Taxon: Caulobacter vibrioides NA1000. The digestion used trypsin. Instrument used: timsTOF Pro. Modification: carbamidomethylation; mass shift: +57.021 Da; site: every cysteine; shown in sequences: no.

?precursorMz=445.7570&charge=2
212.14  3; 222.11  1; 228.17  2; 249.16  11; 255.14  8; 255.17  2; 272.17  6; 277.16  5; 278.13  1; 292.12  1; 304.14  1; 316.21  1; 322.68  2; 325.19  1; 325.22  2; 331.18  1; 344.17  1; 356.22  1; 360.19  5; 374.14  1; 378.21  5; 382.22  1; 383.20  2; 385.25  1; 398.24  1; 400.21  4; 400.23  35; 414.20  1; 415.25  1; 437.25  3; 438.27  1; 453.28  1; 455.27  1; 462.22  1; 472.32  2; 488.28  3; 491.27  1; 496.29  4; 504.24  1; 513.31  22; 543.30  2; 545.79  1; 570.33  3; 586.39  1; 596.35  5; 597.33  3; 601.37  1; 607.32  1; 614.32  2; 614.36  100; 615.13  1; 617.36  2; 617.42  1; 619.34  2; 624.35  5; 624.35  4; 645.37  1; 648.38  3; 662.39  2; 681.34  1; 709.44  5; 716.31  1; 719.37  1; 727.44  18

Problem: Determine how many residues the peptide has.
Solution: 8 amino acid residues.

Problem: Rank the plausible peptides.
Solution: YLTLGAPR, probability 99%

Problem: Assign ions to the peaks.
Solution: 249.16 (a2); 255.14 (y2-NH3); 272.17 (y2); 277.16 (b2); 360.19 (b3-H2O); 378.21 (b3); 383.20 (y4-NH3); 400.23 (y4); 437.25 (p-NH3++); 496.29 (y5-NH3); 513.31 (y5); 596.35 (y6-H2O); 597.33 (y6-NH3); 614.36 (y6); 619.34 (b6); 709.44 (y7-H2O); 727.44 (y7)